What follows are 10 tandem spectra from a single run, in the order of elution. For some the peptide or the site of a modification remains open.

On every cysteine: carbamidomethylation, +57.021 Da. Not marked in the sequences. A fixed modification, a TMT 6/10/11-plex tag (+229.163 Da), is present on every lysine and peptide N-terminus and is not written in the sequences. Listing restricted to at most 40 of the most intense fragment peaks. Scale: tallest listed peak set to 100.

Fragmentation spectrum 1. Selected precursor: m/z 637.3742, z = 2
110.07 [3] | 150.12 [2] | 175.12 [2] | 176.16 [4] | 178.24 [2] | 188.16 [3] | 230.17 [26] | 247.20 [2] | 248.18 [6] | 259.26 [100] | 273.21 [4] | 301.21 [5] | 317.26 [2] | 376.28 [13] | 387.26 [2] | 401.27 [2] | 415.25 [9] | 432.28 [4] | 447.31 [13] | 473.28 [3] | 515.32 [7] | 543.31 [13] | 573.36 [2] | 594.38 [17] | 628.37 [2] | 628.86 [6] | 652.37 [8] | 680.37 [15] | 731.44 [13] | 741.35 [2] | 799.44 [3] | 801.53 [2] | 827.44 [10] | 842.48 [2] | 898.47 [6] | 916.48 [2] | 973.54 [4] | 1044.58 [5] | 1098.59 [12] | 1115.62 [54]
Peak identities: y1 at 376.28 | y2 at 447.31 | y3 at 594.38 | y4 at 731.44 | y6 at 973.54 | b1 at 301.21 | b2 at 415.25 | b3 at 543.31 | b4 at 680.37 | b5 at 827.44 | b6 at 898.47 | y5-NH3 at 842.48 | a1 at 273.21 | a2 at 387.26 | a3 at 515.32 | a4 at 652.37 | a5 at 799.44 | prec-H2O++ at 628.37 | prec-NH3++ at 628.86 | Imm-H at 110.07 | cleaved tag at 230.17
Peptide call: ANQHFAK - 0.99

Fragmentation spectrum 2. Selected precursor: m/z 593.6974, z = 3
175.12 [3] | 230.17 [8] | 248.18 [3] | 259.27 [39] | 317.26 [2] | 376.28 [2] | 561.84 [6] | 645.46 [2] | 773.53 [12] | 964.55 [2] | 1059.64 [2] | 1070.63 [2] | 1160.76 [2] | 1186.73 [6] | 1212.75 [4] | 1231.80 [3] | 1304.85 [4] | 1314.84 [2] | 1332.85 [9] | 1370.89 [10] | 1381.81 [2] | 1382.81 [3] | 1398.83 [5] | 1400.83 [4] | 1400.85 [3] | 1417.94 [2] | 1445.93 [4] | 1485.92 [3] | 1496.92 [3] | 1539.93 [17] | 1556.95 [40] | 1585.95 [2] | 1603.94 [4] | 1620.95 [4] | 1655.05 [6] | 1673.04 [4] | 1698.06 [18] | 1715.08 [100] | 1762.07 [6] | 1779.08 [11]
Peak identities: y1 at 175.12 | y3 at 645.46 | y7-H2O at 1059.64 | y8-CH4SO at 1370.89 | b6-CH4SO at 1070.63 | a3 at 773.53 | prec at 1779.08 | cleaved tag at 230.17
Peptide call: DKVM[+15.9949]GELKR - 0.90

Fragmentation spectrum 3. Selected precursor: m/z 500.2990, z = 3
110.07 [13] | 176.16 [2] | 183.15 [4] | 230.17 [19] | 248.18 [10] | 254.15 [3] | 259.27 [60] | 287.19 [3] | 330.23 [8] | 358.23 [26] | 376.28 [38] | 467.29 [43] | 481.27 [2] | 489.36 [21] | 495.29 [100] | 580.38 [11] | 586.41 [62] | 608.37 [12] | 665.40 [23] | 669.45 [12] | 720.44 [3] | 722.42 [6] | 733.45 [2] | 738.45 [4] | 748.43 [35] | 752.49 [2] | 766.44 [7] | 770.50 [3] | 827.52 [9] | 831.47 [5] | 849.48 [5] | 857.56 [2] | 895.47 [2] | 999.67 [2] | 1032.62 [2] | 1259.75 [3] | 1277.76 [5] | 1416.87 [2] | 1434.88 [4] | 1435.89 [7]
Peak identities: y1 at 376.28 | y2 at 489.36 | y3 at 586.41 | y4 at 733.45 | b1 at 287.19 | b2 at 358.23 | b3 at 495.29 | b4 at 608.37 | b5 at 665.40 | b6 at 766.44 | y4-CH4SO at 669.45 | y5-CH4SO at 770.50 | y6-CH4SO at 827.52 | b6-H2O at 748.43 | b7-CH4SO at 849.48 | b7-H2O at 895.47 | a2 at 330.23 | a3 at 467.29 | a4 at 580.38 | a6 at 738.45 | Imm-H at 110.07 | cleaved tag at 230.17
Peptide call: GAHIGTM[+15.9949]PLK - 0.99

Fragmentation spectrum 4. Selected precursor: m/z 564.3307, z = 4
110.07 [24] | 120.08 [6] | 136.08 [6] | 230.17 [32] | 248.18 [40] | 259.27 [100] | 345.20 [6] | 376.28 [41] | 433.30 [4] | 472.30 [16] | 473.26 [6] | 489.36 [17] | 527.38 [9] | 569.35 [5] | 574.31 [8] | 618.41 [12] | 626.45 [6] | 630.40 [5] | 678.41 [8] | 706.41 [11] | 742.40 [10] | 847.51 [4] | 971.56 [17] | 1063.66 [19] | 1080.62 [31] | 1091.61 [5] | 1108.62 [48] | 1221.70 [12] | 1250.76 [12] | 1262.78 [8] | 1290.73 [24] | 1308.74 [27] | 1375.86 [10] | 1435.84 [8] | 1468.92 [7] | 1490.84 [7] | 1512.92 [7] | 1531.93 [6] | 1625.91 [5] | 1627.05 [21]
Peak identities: y1 at 376.28 | y6 at 1250.76 | y8 at 1435.84 | b2 at 472.30 | b3 at 569.35 | b4 at 706.41 | Imm-H at 110.07 | Imm-Y at 136.08 | cleaved tag at 230.17
Peptide call: ELPHINAPKEYQK - 0.90

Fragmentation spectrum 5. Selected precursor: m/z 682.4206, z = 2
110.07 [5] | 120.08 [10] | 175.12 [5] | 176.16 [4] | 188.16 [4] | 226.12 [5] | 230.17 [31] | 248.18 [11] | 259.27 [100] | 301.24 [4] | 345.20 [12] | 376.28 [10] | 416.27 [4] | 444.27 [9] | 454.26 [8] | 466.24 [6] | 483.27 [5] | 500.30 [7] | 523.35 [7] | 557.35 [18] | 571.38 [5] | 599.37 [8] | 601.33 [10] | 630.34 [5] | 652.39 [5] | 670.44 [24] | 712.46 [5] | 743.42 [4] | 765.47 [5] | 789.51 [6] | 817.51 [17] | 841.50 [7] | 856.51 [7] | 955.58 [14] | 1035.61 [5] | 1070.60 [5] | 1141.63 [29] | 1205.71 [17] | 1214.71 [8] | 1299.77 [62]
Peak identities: y1 at 376.28 | y2 at 523.35 | y3 at 652.39 | y4 at 765.47 | y7 at 1035.61 | b3 at 500.30 | b4 at 599.37 | b5 at 712.46 | b6 at 841.50 | a1 at 301.24 | a4 at 571.38 | Imm-F at 120.08 | cleaved tag at 230.17
Peptide call: VGNVIEFK - 0.90

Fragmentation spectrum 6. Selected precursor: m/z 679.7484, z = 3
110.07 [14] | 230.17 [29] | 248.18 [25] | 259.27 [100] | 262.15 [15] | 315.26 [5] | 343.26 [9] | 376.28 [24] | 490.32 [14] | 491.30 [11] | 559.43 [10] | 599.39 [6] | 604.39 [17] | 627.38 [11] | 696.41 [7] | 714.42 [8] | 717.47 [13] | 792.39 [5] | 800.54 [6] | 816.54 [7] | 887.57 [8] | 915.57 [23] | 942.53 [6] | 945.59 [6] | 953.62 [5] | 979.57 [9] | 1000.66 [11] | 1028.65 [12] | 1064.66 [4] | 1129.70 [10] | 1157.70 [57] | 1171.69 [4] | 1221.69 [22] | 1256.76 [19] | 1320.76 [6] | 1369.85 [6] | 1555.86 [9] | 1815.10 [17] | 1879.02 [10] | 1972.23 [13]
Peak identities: y1 at 376.28 | y2 at 491.30 | y3 at 604.39 | y4 at 717.47 | y5 at 816.54 | y6 at 945.59 | b5 at 979.57 | b7 at 1221.69 | b8 at 1320.76 | b5-CH4SO at 915.57 | b6-CH4SO at 1028.65 | b7-CH4SO at 1157.70 | b8-CH4SO at 1256.76 | b9-CH4SO at 1369.85 | a1 at 559.43 | cleaved tag at 230.17
Peptide call: KM[+15.9949]SASIEVLLDK - 0.99

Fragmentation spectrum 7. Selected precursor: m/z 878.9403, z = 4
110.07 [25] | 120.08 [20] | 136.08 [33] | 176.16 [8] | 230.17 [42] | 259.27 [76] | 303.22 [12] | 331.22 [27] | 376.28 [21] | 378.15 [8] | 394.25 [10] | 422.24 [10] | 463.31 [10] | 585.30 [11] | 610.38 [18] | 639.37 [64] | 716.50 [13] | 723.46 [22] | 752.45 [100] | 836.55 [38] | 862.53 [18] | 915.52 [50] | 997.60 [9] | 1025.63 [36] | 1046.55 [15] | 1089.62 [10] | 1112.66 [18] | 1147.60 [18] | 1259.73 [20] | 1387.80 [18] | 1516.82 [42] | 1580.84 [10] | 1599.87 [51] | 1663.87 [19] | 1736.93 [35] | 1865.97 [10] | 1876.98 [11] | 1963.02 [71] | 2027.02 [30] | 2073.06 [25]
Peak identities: y1 at 376.28 | y4 at 716.50 | y7 at 1089.62 | y11 at 1580.84 | b1 at 331.22 | b4 at 639.37 | b5 at 752.45 | b6 at 915.52 | b7 at 1046.55 | b8 at 1147.60 | y7-CH4SO at 1025.63 | y8-CH4SO at 1112.66 | y9-CH4SO at 1259.73 | y10-CH4SO at 1387.80 | y12-CH4SO at 1663.87 | y15-CH4SO at 2027.02 | a1 at 303.22 | int. PPNL at 422.24 | int. PPNLY at 585.30 | Imm-H at 110.07 | Imm-F at 120.08 | Imm-Y at 136.08 | cleaved tag at 230.17
Peptide call: TPPNLYMTFQPEHM[+15.9949]EQFSPM[+15.9949]EALRK - 0.90

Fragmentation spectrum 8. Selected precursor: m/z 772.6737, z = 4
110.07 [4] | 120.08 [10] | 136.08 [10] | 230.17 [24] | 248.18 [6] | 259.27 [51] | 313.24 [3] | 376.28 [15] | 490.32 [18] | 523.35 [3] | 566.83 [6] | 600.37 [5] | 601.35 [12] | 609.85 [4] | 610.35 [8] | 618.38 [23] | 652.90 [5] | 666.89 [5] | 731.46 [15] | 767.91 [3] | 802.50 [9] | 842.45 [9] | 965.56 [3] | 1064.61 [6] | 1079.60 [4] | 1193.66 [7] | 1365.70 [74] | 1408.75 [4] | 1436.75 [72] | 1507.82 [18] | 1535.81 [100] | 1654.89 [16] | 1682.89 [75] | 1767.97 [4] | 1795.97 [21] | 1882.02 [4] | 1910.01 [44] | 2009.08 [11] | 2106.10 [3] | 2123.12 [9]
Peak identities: y1 at 376.28 | y2 at 490.32 | y3 at 618.38 | y4 at 731.46 | y5 at 802.50 | y6 at 965.56 | y7 at 1079.60 | b5 at 1064.61 | b6 at 1193.66 | b8 at 1365.70 | b9 at 1436.75 | b10 at 1535.81 | b11 at 1682.89 | b12 at 1795.97 | b13 at 1910.01 | b14 at 2009.08 | b15 at 2123.12 | y3-H2O at 600.37 | y3-NH3 at 601.35 | b15-NH3 at 2106.10 | a9 at 1408.75 | a10 at 1507.82 | a11 at 1654.89 | a12 at 1767.97 | a13 at 1882.02 | Imm-F at 120.08 | Imm-Y at 136.08 | cleaved tag at 230.17
Peptide call: AYENKEGDAVFINVNYAIQNK - 0.99

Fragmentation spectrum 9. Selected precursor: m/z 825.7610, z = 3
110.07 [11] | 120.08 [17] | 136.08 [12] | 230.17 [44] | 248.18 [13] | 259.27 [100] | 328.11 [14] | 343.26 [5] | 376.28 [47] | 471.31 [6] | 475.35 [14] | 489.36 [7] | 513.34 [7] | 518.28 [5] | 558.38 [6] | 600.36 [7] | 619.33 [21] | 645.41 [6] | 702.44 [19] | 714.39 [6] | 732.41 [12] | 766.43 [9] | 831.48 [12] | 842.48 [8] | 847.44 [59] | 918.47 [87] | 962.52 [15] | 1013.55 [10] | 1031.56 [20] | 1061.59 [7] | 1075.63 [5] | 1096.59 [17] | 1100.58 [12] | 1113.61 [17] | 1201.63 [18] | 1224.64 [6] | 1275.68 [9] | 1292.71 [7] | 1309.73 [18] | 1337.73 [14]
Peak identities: y1 at 376.28 | y2 at 475.35 | y5 at 766.43 | b3 at 518.28 | b4 at 619.33 | b5 at 732.41 | b6 at 847.44 | b7 at 918.47 | b8 at 1031.56 | y3-CH4SO at 558.38 | y4-CH4SO at 645.41 | y5-CH4SO at 702.44 | y6-CH4SO at 831.48 | y7-CH4SO at 962.52 | y8-CH4SO at 1061.59 | b8-H2O at 1013.55 | b9-H2O at 1100.58 | b10-H2O at 1201.63 | cleaved tag at 230.17
Peptide call: NSSTIDALSTMVMEGSM[+15.9949]VK - 0.80; or NSSTIDALSTMVM[+15.9949]EGSMVK - 0.05
Too few site-determining ions to place the modification firmly.

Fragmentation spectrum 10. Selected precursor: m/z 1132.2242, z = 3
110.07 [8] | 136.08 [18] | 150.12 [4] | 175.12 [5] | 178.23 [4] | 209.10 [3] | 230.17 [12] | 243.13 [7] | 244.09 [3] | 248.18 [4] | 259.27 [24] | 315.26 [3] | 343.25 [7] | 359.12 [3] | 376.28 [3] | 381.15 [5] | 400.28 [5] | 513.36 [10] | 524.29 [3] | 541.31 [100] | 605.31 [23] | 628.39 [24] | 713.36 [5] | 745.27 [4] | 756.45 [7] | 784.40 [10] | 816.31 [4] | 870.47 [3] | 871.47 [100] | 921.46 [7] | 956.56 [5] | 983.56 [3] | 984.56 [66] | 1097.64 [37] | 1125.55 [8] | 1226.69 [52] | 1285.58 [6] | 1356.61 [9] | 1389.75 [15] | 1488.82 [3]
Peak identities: y1 at 175.12 | y5 at 605.31 | b1 at 343.25 | b2 at 400.28 | b3 at 513.36 | b4 at 628.39 | b5 at 756.45 | b6 at 871.47 | b7 at 984.56 | b8 at 1097.64 | b9 at 1226.69 | b10 at 1389.75 | b11 at 1488.82 | y5-CH4SO at 541.31 | y7-CH4SO at 713.36 | y8-CH4SO at 784.40 | y9-CH4SO at 921.46 | y11-CH4SO at 1125.55 | y12-CH4SO at 1285.58 | y13-CH4SO at 1356.61 | a1 at 315.26 | a7 at 956.56 | int. HA at 209.10 | int. LE at 243.13 | int. DQ at 244.09 | int. DQD at 359.12 | int. HAGD at 381.15 | Imm-H at 110.07 | Imm-Y at 136.08 | cleaved tag at 230.17
Peptide call: IGLDQDILEYVTSANIACGFHAGDPSVM[+15.9949]R - 0.90

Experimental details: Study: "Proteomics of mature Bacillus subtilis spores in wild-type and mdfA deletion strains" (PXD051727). Derived from Bacillus subtilis PY79. Protein cleavage by trypsin. Run on Orbitrap Fusion.